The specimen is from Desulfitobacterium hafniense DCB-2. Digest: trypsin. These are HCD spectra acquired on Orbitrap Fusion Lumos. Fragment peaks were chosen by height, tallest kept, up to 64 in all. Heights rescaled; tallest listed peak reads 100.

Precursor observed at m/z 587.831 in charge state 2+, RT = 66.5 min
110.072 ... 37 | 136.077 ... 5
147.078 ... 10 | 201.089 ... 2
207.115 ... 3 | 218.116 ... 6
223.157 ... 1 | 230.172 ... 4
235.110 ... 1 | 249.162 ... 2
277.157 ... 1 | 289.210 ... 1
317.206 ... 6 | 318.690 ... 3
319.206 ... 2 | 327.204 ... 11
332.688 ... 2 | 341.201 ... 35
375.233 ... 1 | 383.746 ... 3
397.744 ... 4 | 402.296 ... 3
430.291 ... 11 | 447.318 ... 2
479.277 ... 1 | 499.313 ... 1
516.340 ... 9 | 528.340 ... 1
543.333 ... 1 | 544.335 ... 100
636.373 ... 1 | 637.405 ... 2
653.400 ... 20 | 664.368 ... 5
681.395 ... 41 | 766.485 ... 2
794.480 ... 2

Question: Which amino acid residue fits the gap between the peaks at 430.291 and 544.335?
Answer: The difference is 114.044, which corresponds to asparagine (N), residue mass 114.043.

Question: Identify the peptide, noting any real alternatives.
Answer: [TMT6plex]-SLNHIYAQ (confidence 99%)

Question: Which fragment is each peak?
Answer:
- imm(H), 110.07
- imm(Y), 136.08
- y1, 147.08
- y2-NH3, 201.09
- int(YA-CO), 207.12
- y2, 218.12
- tag ion, 230.17
- int(YA), 235.11
- int(IY-CO), 249.16
- int(IY), 277.16
- a1, 289.21
- b1, 317.21
- b4-NH3(2+), 332.69
- b4(2+), 341.20
- b5(2+), 397.74
- a2, 402.30
- b2, 430.29
- b6(2+), 479.28
- a3, 516.34
- b3, 544.34
- a4, 653.40
- b4-NH3, 664.37
- b4, 681.40
- a5, 766.49
- b5, 794.48

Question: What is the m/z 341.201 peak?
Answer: Assignment for m/z 341.201: b4(2+), i.e. the first 4 residues (SLNH), charge 2+.

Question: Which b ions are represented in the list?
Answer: b1, b2, b3, b4, b5 and b6.

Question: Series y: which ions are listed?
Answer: y1 and y2.